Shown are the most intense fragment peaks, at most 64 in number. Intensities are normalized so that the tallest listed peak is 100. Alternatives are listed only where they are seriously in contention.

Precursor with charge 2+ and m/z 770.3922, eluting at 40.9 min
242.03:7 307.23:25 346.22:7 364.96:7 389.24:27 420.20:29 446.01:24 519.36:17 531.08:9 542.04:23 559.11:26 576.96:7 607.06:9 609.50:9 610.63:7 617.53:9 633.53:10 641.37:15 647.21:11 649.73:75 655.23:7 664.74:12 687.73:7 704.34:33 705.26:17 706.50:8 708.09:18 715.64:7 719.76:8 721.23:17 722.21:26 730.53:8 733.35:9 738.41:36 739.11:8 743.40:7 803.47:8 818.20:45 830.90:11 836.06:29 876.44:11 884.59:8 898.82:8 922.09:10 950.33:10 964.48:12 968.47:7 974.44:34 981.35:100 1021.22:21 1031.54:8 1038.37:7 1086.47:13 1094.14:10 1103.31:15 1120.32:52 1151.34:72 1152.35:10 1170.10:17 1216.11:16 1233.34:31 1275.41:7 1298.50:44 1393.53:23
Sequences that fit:
* (cam)-ALM(ox)GLYNGQVLC(cam)K (confidence 85%)
* something unlisted (confidence 15%)
Modified residues: carbamidomethylation on the N-terminus, oxidation on M3 and carbamidomethylation on C12
Chemical formula: C66H110N18O20S2
Theoretical neutral mass: 1538.7585 Da
Precursor error: +7.4 ppm
Matched intensity: 63%
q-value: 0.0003
Protein match: Trifunctional enzyme subunit alpha, mitochondrial (Hadha, Q8BMS1)
Location: 338-350
Species: Mus musculus
Precursor neutral mass: 1538.770 Da
Residues the ladder does not order: A1-L2
Ion assignments:
ion	m/z
b2	242.03
y2	307.23
b3	389.24
y3	420.20
b4	446.01
y4	519.36
a5	531.08
b5	559.11
y5	647.21
y11++	649.73
y6	704.34
y6 iso1	705.26
b6	722.21
y7	818.20
b7	836.06
y8	981.35
b9	1021.22
b10-NH3	1103.31
b10	1120.32
y10	1151.34
y10 iso1	1152.35
b11	1233.34
y11	1298.50
b12	1393.53

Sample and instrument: Material from Mus musculus was analysed. Conditions of this sample: material: heart ventricle lysate. Proteolytic enzyme: trypsin. Measured on LTQ Orbitrap Discovery (CID). Fragment tolerance: 0.5 m/z.